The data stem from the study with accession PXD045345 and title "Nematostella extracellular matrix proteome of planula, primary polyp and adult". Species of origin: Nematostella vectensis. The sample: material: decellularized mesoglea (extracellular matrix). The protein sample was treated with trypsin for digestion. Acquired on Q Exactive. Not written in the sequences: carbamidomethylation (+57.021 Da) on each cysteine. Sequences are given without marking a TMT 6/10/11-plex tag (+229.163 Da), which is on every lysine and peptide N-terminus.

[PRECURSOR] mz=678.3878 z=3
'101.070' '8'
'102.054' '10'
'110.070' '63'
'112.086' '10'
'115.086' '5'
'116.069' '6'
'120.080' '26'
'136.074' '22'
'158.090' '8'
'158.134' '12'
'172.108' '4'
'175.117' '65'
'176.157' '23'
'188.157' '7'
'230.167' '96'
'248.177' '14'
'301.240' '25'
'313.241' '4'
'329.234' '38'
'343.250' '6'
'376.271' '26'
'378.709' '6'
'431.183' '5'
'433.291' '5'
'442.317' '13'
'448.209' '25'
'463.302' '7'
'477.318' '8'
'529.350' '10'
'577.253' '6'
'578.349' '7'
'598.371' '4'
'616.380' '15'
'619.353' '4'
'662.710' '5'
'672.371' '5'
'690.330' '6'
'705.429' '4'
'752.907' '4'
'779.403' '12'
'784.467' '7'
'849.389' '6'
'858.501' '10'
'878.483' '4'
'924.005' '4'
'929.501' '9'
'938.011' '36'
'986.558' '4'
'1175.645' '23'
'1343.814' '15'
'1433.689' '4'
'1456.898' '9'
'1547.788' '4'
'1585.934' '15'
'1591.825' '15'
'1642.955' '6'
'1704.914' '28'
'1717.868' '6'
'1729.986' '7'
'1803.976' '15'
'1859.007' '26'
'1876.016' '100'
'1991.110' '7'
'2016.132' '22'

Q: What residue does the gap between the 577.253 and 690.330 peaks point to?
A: Observed difference: 113.077. Matching residue: leucine or isoleucine (L/I). Residue mass: 113.084.

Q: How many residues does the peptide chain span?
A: Length: 14 residues.

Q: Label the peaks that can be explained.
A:
175.117 → y1
448.209 → y4
577.253 → y5
690.330 → y6
1175.645 → y8
752.907 → y11 2+
1591.825 → y12
1704.914 → y13
329.234 → b1
442.317 → b2
529.350 → b3
616.380 → b4
858.501 → b6
986.558 → b7
1343.814 → b8
1456.898 → b9
1585.934 → b10
1642.955 → b11
1729.986 → b12
158.090 → y1-NH3
431.183 → y4-NH3
598.371 → b4-H2O
784.467 → b10-H2O 2+
301.240 → a1
101.070 → immonium Q
102.054 → immonium E
112.086 → immonium R-NH3
230.167 → whole tag

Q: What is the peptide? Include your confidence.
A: VISSIEQKLEGSER (confidence 99%)

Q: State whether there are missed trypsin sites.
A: 1 in total, after K8.

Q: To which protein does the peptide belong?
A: 14-3-3 domain-containing protein (NEMVEDRAFT_v1g184113, A7S0E0), residues 62 to 75.

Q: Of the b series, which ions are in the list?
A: b1, b2, b3, b4, b6, b7, b8, b9, b10, b11 and b12.